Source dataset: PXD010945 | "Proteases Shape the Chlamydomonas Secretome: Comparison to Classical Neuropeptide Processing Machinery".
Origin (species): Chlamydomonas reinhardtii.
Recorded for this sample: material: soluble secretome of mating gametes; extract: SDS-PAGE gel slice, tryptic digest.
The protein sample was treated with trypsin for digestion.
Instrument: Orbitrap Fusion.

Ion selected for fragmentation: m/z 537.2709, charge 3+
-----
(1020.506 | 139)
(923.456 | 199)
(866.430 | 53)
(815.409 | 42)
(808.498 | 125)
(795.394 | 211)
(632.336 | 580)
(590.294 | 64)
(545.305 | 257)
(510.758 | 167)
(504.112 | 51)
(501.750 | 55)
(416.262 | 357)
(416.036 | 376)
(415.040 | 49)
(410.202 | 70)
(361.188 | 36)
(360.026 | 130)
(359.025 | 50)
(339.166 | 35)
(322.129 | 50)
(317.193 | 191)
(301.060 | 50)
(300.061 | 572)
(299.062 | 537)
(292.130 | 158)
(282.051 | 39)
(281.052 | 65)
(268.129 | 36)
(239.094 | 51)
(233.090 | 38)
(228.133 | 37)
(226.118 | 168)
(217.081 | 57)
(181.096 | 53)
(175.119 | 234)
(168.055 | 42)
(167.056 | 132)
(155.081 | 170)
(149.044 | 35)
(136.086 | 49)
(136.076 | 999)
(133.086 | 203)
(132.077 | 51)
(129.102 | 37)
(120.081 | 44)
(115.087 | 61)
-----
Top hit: AAYQGVPGAYSEVAAR - firm, 99%
Chemical formula: C71H108N20O23 | Precursor error: +0.8 ppm | Backbone bonds with an ion: 9 of 15 | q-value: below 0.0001 | Protein: Uncharacterized protein (CHLRE_06g261800v5, A0A2K3DMS7) | Precursor neutral mass: 1608.791 Da | Order taken from the database: A1-V6
Peak identities: 136.076 Imm-Y, 632.336 y6, 416.262 y4, 545.305 y5, 175.119 y1, 795.394 y7, 923.456 y9, 317.193 y3, 155.081 PG internal, 226.118 PGA internal, 510.758 y10 2+, 292.130 YQ internal, 1020.506 y10, 590.294 b6, 115.087 a2, 217.081 SE internal, 501.750 y10-H2O 2+, 866.430 y8, 815.409 b9